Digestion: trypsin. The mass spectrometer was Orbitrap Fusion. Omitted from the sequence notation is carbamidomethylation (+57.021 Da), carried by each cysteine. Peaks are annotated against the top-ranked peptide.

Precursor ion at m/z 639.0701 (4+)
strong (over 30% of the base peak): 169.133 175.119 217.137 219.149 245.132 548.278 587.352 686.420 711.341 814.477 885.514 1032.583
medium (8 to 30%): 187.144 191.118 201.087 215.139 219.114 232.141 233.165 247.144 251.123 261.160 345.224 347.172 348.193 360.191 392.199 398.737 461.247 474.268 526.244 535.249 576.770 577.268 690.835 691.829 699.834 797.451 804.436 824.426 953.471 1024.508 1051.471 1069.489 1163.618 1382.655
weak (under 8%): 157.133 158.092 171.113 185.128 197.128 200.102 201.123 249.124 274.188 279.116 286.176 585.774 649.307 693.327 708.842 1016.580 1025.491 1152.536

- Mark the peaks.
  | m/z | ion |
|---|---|
| 175.119 | y_1+ |
| 232.141 | y_2+ |
| 461.247 | y_4+ |
| 548.278 | y_5+ |
| 711.341 | y_6+ |
| 824.426 | y_7+ |
| 953.471 | y_8+ |
| 1024.508 | y_9+ |
| 247.144 | b_2+ |
| 348.193 | b_3+ |
| 708.842 | b_13++ |
| 158.092 | y_1-NH3+ |
| 693.327 | y_6-H2O+ |
| 347.172 | y_6-H2O++ |
| 649.307 | b_12-H2O++ |
| 699.834 | b_13-H2O++ |
| 219.149 | a_2+ |
| 286.176 | int ATI |

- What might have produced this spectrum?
    VFTPEQAERDAATIAEIYSTQGR [confident, 99%]

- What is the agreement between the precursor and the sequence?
  The deviation from the calculated m/z of 639.0700 is +0.2 ppm.